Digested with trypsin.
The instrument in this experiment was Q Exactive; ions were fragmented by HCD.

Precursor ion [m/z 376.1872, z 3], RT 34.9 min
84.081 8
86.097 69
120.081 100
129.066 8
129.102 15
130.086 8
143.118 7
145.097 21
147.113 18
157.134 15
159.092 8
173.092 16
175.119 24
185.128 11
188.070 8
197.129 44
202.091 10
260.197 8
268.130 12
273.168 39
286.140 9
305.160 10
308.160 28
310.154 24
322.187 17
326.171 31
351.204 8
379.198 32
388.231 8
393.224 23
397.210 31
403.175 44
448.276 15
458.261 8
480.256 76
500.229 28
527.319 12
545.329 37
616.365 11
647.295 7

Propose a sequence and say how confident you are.
MRDPFSAFR
ID confidence: 99%

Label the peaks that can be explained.
| m/z | ion |
|---|---|
| 120.081 | imm. F |
| 175.119 | y1 |
| 202.091 | b3++ |
| 305.160 | y2-NH3 |
| 322.187 | y2 |
| 393.224 | y3 |
| 403.175 | b3 |
| 480.256 | y4 |
| 500.229 | b4 |
| 647.295 | b5 |